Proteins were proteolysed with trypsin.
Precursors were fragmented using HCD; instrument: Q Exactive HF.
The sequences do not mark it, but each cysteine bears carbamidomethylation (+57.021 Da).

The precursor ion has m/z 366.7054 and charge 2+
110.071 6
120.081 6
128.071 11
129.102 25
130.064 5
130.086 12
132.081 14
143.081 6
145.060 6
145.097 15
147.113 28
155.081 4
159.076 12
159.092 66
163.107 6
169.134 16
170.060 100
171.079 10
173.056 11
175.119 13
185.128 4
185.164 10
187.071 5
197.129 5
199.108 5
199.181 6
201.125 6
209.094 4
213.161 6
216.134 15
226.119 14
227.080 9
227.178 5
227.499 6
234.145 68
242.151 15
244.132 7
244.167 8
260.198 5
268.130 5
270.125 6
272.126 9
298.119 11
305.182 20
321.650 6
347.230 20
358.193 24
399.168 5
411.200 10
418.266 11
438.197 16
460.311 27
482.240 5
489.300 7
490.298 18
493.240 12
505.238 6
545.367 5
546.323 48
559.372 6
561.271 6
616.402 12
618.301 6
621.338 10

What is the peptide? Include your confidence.
WGALASK (very high)

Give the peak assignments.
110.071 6 ?
120.081 6 ?
128.071 11 ?
129.102 25 y1-H2O
130.064 5 ?
130.086 12 y1-NH3
132.081 14 ?
143.081 6 ?
145.060 6 ?
145.097 15 ?
147.113 28 y1
155.081 4 ?
159.076 12 ?
159.092 66 imm. W
163.107 6 ?
169.134 16 ?
170.060 100 ?
171.079 10 ?
173.056 11 ?
175.119 13 ?
185.128 4 ?
185.164 10 ?
187.071 5 ?
197.129 5 ?
199.108 5 ?
199.181 6 ?
201.125 6 y4-NH3^2+
209.094 4 ?
213.161 6 ?
216.134 15 y2-H2O
226.119 14 ?
227.080 9 ?
227.178 5 ?
227.499 6 ?
234.145 68 y2
242.151 15 int GAL
244.132 7 ?
244.167 8 ?
260.198 5 ?
268.130 5 ?
270.125 6 ?
272.126 9 ?
298.119 11 ?
305.182 20 y3
321.650 6 ?
347.230 20 ?
358.193 24 precursor-NH3^2+
399.168 5 ?
411.200 10 ?
418.266 11 y4
438.197 16 ?
460.311 27 ?
482.240 5 ?
489.300 7 y5
490.298 18 ?
493.240 12 ?
505.238 6 ?
545.367 5 ?
546.323 48 y6
559.372 6 ?
561.271 6 ?
616.402 12 ?
618.301 6 ?
621.338 10 ?

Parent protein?
Peptidoglycan recognition protein 1 (PGLYRP1, Q8SPP7), residues 33 to 39.